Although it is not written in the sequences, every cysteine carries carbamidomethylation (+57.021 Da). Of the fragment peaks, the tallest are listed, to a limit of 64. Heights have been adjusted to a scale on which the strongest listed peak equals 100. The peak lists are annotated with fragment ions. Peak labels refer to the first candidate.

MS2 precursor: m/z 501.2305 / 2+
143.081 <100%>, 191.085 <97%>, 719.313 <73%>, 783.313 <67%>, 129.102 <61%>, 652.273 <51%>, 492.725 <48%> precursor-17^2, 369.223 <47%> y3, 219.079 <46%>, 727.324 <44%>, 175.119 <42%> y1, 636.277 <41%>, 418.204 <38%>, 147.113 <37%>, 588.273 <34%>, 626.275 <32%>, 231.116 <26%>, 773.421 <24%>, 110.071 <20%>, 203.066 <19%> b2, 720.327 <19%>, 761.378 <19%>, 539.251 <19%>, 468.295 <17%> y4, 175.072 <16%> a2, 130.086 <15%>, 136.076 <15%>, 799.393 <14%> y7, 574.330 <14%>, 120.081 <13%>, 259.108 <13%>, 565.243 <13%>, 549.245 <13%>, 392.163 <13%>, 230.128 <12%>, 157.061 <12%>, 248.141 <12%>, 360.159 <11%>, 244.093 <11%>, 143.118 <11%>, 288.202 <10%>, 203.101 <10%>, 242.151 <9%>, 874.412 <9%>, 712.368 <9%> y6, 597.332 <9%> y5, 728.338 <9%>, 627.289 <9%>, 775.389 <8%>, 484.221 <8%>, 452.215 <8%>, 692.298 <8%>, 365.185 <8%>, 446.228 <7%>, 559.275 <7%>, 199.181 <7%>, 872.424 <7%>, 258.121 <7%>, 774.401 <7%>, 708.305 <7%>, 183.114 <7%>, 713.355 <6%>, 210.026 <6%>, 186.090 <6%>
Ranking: {"SDSDEVPPR": 0.99}
PTMs: none; Elemental formula: C40H64N12O18; Theoretical neutral mass: 1000.4462 Da; Explained intensity: 16%; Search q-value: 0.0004; Precursor neutral mass: 1000.446 Da

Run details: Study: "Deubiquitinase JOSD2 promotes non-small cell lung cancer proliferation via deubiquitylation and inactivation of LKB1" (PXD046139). Species of origin: Homo sapiens. Sample details: material: cell lysate affinity pull-down. Proteolytic enzyme: trypsin. The measurements used Q Exactive Plus as the mass spectrometer and HCD for fragmentation.